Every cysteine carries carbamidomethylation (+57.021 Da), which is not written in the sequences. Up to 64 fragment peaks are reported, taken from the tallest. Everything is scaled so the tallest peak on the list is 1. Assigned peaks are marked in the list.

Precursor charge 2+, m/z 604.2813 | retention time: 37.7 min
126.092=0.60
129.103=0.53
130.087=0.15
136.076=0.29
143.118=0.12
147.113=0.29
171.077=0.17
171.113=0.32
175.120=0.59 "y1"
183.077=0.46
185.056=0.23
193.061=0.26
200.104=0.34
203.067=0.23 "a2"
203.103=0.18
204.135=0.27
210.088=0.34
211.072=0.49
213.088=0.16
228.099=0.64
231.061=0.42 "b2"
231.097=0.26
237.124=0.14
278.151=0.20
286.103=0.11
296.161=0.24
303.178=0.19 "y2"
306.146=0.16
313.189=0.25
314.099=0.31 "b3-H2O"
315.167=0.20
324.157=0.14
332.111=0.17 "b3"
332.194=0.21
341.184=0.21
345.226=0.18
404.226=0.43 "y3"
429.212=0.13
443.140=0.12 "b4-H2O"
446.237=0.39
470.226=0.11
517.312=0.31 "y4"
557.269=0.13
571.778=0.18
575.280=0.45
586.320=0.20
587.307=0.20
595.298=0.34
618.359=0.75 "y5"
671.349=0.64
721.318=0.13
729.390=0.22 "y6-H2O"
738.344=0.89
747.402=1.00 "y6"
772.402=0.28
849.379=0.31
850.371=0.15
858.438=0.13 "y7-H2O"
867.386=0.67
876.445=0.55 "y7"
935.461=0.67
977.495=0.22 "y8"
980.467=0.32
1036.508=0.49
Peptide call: DDTEETLTQR
Certainty: strong
Lower-ranked matches: none found
Modified residues: none
Chemical formula: C47H78N14O23
Error: +9.6 ppm
Share of listed intensity explained: 28%
Bonds covered: 8 of 9
Protein: Trifunctional purine biosynthetic protein adenosine-3 (A0A8R1WJ54)
Protein positions: 1322-1331
Species: Bombyx mori
Residues the ladder does not order: none

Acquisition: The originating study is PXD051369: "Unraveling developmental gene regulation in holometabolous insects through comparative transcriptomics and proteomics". Material from Bombyx mori was analysed. Recorded for this sample: material: whole animal; time: pupa, day 3 post-pupation; stage: pupa. Protease used: trypsin. Mass spectrometer: Orbitrap Exploris 480. Fragmentation method: HCD.